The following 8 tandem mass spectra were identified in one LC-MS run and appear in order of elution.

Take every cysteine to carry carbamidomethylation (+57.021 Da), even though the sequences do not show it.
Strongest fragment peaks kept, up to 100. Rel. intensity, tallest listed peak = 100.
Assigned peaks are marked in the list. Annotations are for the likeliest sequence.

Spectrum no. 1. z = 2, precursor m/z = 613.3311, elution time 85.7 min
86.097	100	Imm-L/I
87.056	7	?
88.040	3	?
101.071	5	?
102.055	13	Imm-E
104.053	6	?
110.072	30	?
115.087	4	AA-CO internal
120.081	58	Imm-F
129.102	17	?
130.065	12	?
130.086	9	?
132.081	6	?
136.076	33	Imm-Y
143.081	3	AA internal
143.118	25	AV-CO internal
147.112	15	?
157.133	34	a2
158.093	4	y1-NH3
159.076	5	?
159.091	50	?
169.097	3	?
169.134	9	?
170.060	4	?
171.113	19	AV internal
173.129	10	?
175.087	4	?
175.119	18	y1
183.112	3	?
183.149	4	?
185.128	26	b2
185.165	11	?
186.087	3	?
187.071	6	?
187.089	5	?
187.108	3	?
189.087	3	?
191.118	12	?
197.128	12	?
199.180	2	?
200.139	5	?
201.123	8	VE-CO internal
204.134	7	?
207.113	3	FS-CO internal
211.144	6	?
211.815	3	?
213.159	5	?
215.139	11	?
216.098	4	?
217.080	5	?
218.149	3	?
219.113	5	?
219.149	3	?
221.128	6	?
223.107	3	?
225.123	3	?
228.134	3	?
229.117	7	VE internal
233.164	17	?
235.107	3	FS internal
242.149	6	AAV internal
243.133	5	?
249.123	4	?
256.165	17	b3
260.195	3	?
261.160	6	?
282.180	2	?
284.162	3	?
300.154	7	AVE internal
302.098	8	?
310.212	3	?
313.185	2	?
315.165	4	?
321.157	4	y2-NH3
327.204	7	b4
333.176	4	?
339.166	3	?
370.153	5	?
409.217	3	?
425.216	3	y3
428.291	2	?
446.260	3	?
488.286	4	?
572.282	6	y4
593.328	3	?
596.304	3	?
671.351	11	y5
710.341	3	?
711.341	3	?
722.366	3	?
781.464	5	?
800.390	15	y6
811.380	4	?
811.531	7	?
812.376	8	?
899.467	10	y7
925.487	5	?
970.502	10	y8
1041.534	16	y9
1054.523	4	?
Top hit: AIAAVEVFSYR (0.99)
Modifications: none | Molecular formula: C57H88N14O16 | Error: -2.1 ppm | Bonds covered: 8 of 10 | Residues whose order the peaks leave open: A1-I2, S9-Y10

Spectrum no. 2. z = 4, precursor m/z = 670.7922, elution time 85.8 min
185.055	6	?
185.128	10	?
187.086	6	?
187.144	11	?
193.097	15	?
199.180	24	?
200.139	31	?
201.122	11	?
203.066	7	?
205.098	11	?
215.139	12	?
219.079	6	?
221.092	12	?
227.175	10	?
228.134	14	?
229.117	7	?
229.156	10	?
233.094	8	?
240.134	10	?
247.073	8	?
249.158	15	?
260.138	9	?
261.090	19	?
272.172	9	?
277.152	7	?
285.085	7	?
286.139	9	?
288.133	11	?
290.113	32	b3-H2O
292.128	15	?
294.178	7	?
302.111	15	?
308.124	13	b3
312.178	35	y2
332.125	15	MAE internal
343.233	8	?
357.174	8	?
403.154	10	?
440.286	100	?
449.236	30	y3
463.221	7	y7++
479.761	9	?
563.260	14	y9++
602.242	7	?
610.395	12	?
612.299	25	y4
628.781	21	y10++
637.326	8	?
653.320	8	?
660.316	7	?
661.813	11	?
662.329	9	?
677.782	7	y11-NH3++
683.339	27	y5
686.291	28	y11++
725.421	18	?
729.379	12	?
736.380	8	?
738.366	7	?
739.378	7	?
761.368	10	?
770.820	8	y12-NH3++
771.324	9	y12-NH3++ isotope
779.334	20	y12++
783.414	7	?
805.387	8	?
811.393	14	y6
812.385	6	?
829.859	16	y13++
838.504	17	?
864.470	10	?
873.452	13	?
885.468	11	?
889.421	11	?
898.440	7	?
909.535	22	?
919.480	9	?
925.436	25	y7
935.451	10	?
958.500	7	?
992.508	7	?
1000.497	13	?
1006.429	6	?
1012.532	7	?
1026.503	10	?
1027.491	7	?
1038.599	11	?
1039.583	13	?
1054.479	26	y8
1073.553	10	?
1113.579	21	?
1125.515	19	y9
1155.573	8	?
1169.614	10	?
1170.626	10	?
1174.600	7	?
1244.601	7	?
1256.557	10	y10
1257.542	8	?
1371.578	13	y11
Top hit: GSYLDSDGNLTWDMAENQAYHHR (0.99)
Modifications: none | Molecular formula: C114H162N34O40S | Error: -0.4 ppm | Bonds covered: 13 of 22 | Residues whose order the peaks leave open: G1-Y3, L4-L10, H22-R23

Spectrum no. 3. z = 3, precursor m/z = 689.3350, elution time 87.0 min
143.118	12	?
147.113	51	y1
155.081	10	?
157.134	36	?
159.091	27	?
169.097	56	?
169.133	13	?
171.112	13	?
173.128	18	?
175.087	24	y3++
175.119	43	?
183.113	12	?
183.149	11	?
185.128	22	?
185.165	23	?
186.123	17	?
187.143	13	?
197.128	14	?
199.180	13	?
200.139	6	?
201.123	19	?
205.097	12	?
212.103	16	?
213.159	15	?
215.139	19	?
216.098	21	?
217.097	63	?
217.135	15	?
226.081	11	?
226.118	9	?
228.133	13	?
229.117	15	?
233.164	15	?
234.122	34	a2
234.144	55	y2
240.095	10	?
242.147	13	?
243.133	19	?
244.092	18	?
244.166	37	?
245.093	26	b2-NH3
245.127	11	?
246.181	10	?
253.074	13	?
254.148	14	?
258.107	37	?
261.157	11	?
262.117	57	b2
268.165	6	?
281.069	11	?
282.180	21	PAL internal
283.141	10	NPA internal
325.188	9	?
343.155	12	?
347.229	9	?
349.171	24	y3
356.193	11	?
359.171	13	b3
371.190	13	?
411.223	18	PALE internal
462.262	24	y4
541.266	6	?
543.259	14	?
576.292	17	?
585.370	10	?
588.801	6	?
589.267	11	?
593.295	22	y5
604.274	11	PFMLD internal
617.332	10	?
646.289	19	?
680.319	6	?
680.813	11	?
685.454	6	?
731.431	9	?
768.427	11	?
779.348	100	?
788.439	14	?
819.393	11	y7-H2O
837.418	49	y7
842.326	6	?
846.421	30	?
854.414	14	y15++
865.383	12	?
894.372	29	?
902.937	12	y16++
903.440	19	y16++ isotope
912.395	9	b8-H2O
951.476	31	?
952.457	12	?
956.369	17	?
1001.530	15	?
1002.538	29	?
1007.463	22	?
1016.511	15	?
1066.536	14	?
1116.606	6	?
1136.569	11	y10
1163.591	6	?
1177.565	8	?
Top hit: FNPALEEEGKNPFMLDSK (0.99)
Modifications: none | Molecular formula: C92H140N22O30S | Error: +0.3 ppm | Bonds covered: 9 of 17 | Residues whose order the peaks leave open: F1-N2, A4-E8, G9-N11, P12-F13
Apparently also in the isolation window: GAEIIDPMNFDR (2+, m/z 689.33): y1 175.12, b3 258.11, b4 371.19, y6 779.35, y7 894.37, y8 1007.46

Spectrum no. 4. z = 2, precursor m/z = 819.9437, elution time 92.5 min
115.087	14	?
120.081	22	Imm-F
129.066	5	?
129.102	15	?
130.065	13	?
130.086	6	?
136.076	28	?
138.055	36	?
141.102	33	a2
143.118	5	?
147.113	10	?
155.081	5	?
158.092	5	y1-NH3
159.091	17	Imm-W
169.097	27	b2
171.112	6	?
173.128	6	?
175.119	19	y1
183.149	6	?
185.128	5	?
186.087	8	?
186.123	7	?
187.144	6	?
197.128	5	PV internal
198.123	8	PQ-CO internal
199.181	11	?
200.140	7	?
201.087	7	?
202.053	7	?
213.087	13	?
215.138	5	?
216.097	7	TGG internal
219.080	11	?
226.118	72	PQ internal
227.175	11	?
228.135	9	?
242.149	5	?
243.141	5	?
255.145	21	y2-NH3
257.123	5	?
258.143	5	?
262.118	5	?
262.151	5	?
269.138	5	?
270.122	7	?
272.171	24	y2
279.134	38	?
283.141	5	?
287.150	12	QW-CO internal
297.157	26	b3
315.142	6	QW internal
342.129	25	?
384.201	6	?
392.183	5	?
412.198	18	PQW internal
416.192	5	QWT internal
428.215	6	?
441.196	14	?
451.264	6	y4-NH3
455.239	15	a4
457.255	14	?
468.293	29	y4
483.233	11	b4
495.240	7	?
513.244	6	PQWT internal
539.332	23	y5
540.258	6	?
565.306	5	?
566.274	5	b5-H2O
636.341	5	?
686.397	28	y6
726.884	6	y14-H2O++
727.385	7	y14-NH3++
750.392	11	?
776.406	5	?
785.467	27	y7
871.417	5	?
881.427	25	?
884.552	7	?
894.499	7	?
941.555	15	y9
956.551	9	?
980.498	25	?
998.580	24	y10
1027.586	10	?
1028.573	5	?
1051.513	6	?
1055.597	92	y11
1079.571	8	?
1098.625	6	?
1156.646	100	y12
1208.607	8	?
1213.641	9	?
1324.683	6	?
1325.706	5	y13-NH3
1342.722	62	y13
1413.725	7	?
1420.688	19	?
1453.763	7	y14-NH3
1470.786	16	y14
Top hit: APQWTGGGVVFAPVPR (0.99)
Modifications: none | Molecular formula: C77H115N21O19 | Error: +3.1 ppm | Bonds covered: 12 of 15 | Residues whose order the peaks leave open: A1-P2, G8-V9, P13-V14

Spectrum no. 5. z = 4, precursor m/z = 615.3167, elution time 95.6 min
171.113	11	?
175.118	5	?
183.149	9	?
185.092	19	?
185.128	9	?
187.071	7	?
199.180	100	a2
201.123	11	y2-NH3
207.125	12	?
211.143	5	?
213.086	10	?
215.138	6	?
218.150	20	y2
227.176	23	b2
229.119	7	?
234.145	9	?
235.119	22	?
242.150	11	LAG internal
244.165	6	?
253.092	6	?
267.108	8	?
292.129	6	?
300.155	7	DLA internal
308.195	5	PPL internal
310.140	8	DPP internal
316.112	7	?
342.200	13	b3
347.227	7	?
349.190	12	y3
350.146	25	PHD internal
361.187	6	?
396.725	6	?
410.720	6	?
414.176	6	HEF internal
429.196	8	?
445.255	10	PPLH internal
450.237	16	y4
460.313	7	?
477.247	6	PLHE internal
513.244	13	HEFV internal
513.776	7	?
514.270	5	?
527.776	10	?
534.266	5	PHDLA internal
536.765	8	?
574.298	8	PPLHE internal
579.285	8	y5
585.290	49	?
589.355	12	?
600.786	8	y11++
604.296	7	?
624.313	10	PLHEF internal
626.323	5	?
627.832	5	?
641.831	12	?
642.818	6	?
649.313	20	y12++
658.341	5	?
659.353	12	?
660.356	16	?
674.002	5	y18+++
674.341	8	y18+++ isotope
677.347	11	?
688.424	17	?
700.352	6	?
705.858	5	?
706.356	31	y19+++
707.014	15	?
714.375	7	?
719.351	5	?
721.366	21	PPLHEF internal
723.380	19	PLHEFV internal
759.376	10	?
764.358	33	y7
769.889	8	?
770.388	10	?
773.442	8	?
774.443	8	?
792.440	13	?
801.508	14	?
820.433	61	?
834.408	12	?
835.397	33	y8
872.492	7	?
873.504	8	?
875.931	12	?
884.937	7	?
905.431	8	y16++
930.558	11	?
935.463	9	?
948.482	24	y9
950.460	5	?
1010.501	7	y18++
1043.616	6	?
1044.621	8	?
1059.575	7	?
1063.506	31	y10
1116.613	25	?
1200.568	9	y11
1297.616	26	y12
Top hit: LLDPPLHEFVPHDLAGQETMAK (0.99)
Modifications: none | Molecular formula: C111H172N28O33S | Error: +0.6 ppm | Bonds covered: 14 of 21 | Residues whose order the peaks leave open: P5-L6, H7-V10, G16-Q17, A21-K22

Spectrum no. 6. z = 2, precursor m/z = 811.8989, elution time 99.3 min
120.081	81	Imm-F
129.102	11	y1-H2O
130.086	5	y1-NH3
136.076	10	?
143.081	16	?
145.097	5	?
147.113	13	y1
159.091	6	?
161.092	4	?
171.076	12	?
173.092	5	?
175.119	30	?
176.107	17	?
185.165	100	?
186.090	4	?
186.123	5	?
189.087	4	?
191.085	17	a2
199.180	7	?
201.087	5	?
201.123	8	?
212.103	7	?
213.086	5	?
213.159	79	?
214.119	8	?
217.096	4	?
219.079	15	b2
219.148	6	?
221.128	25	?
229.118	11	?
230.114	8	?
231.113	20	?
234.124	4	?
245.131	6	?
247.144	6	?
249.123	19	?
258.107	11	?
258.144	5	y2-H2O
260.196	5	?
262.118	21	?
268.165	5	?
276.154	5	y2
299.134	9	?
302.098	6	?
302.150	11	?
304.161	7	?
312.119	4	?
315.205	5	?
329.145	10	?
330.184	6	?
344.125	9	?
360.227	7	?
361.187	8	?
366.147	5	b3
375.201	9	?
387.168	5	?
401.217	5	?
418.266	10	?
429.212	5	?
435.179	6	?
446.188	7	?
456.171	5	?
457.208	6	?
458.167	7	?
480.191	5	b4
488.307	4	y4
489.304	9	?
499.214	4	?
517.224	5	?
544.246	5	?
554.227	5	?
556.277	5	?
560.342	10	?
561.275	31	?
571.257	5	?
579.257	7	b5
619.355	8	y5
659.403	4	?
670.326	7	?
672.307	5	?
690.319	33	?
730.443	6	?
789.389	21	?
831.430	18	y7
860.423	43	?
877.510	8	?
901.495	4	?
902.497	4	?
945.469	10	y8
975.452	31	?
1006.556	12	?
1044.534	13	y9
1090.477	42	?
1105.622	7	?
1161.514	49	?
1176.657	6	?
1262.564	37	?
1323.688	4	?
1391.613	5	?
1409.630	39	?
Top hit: SMFNVVNPDMIVEK (0.99)
Modifications: none | Molecular formula: C71H115N17O22S2 | Error: -0.7 ppm | Bonds covered: 10 of 13 | Residues whose order the peaks leave open: S1-M2, P8-D9, I11-V12
Apparently also in the isolation window: IVFTADDAVEWAER (2+, m/z 811.40): y1 175.12, b2 213.16, y2 304.16, b3 360.23, y3 375.20, y4 561.28, y5 690.32, y6 789.39, y7 860.42, y8 975.45, y9 1090.48, y10 1161.51, y11 1262.56, y12 1409.63

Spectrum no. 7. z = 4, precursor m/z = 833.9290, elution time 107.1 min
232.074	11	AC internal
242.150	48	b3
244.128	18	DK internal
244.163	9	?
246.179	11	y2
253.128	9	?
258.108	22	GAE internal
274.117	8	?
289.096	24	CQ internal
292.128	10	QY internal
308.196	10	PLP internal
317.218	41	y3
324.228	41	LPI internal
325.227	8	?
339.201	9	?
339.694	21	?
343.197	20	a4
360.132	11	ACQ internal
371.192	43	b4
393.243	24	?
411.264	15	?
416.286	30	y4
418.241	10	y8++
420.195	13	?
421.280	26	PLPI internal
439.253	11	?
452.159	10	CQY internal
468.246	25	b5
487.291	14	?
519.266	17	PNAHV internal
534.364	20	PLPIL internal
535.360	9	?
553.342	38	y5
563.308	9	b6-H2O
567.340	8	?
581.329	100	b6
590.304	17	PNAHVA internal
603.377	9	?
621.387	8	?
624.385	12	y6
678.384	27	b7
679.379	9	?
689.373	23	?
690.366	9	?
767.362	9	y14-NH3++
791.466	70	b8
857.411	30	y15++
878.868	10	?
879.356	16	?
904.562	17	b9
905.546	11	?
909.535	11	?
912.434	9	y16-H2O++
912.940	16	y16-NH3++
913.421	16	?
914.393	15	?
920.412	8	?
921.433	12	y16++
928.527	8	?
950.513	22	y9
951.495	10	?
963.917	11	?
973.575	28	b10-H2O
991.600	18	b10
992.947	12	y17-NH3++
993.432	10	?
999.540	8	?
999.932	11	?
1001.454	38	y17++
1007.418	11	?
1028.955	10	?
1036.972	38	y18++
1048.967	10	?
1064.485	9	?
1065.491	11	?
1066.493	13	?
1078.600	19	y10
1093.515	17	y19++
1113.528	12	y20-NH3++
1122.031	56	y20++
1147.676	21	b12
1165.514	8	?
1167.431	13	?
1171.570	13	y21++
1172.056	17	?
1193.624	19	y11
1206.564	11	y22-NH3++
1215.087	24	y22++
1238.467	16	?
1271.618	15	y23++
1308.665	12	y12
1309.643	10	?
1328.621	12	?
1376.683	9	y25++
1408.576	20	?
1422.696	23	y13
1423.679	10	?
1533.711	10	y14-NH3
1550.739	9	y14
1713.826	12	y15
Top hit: IGAEPLPILSVGLACQYQNDDKDPNAHVAVK (0.99)
Modifications: only the fixed ones | Molecular formula: C146H234N40O47S | Error: -0.1 ppm | Bonds covered: 26 of 30 | Residues whose order the peaks leave open: I1-A3, P24-N25, V30-K31

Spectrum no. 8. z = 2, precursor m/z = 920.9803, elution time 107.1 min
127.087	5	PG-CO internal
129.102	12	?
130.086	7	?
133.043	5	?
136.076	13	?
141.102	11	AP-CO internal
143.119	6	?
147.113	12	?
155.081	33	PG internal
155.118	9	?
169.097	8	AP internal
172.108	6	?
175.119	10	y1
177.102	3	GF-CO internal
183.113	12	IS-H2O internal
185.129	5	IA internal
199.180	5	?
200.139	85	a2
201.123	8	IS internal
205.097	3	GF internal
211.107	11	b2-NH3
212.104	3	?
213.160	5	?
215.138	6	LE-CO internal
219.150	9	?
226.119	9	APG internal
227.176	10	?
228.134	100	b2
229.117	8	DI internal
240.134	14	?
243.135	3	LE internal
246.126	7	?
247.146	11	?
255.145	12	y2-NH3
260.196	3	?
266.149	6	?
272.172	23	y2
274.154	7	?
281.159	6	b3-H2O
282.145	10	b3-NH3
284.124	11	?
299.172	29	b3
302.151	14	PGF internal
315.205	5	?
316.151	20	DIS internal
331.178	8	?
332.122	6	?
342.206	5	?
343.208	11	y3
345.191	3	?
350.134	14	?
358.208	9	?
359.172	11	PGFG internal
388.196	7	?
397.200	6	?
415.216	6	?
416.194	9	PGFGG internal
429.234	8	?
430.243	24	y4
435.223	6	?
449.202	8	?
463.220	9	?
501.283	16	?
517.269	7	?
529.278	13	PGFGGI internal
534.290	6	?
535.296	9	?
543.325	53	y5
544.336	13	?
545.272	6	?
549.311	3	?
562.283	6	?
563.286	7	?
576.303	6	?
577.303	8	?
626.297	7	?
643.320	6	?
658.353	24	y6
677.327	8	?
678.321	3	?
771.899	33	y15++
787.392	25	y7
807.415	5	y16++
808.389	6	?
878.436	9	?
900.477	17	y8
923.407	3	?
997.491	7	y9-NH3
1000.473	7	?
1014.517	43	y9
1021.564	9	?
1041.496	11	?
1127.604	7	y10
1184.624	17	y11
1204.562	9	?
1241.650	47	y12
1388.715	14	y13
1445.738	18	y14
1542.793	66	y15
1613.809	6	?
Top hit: NIAPGFGGINLEDISAPR (0.99)
Modifications: none | Molecular formula: C81H129N23O26 | Error: -1.0 ppm | Bonds covered: 16 of 17 | Residues whose order the peaks leave open: N1-I2

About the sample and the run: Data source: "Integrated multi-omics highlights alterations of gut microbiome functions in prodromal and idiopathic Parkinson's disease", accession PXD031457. Conditions of this sample: organism: human gut metagenome; material: feces. Digestion of the proteins employed trypsin. What were the spectra measured on? Q Exactive HF.